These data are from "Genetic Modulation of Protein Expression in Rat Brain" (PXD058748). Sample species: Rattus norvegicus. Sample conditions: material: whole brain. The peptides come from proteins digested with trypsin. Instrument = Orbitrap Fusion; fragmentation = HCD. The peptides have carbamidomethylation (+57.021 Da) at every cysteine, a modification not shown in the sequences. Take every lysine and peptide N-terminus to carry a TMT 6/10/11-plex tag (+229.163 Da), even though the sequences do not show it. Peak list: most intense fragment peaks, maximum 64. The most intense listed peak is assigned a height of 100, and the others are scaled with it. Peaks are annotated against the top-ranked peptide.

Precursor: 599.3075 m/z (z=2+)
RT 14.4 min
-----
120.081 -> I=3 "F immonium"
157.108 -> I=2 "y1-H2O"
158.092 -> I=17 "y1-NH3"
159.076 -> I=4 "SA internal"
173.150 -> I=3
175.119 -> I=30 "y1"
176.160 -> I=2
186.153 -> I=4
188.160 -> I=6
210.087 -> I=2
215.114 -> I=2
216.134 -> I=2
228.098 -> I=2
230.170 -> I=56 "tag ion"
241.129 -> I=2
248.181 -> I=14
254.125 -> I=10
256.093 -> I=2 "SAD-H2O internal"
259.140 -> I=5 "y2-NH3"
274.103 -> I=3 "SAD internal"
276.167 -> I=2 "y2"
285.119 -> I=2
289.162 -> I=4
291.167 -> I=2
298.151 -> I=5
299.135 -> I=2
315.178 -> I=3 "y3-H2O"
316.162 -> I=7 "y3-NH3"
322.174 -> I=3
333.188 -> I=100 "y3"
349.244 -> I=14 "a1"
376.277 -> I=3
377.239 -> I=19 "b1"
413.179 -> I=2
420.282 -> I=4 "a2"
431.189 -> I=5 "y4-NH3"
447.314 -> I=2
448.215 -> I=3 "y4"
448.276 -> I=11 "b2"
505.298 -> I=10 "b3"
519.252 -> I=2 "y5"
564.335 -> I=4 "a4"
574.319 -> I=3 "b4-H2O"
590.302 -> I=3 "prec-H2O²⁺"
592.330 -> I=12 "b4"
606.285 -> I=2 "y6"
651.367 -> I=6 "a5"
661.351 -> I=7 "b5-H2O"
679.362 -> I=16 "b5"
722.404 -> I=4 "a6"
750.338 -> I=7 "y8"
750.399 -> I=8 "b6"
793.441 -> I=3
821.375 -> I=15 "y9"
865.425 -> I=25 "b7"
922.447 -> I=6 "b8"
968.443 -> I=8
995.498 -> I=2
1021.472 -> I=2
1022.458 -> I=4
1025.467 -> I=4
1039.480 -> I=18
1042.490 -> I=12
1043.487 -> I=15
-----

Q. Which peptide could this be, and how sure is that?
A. FAGSSADGTR
Chance of being right: 0.99

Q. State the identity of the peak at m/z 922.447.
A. The peak at m/z 922.447 is b8: the first 8 residues (FAGSSADG), charge 1+.